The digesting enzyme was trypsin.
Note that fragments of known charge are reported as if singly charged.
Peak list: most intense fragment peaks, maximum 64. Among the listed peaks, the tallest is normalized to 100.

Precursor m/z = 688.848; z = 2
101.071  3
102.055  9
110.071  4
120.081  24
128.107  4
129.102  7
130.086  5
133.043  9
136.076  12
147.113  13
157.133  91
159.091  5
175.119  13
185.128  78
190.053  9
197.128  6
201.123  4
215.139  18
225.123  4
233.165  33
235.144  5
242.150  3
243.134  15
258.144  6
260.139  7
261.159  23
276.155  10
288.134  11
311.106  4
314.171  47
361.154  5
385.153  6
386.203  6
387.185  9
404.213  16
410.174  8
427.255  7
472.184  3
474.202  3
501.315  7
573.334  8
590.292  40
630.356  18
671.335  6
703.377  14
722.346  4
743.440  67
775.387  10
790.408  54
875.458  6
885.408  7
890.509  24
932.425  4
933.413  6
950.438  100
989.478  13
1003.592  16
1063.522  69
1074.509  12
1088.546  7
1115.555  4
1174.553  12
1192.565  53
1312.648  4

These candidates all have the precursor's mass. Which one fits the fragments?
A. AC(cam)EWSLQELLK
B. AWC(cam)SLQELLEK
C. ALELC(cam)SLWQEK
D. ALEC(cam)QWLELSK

Result: C, ALELC(cam)SLWQEK. The b and y ions that match come to 1 for A, 2 for B, 12 for C and 6 for D.

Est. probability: 99%
Annotation:
147.113: y1
276.155: y2
404.213: y3
590.292: y4
703.377: y5
790.408: y6
950.438: y7
1063.522: y8
1192.565: y9
185.128: b2
314.171: b3
427.255: b4
129.102: y1-H2O
130.086: y1-NH3
258.144: y2-H2O
386.203: y3-H2O
387.185: y3-NH3
932.425: y7-H2O
933.413: y7-NH3
1174.553: y9-H2O
157.133: a2
201.123: internal SL
215.139: internal LE-CO
225.123: internal LE-H2O
243.134: internal LE
361.154: internal LC(cam)S
101.071: Q immonium
102.055: E immonium
133.043: C(cam) immonium
159.091: W immonium